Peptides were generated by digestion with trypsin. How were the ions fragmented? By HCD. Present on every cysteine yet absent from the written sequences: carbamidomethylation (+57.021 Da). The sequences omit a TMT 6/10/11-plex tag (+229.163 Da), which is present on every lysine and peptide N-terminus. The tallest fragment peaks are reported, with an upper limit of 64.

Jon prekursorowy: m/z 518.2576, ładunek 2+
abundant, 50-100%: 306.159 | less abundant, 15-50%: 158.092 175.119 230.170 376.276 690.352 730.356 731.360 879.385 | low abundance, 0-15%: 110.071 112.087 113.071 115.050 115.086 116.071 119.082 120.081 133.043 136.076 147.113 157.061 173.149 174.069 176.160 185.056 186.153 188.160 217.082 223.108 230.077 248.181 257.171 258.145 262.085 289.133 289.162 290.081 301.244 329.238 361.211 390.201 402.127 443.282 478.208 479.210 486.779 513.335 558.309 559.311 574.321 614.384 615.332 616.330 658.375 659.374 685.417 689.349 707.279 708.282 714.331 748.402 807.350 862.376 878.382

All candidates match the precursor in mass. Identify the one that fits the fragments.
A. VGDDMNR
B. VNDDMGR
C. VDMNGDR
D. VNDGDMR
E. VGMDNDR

D, peptide VNDGDMR. Matched b and y ions: 4 for A, 6 for B, 4 for C, 9 for D and 3 for E.

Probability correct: 98%
Peaks accounted for: 112.09 = imm(R-NH3) | 158.09 = y1-NH3 | 175.12 = y1 | 230.17 = tag ion | 289.13 = y2-NH3 | 301.24 = a1 | 306.16 = y2 | 329.24 = b1 | 402.13 = int NDGD | 443.28 = b2 | 478.21 = y4 | 558.31 = b3 | 615.33 = b4 | 707.28 = y6 | 730.36 = b5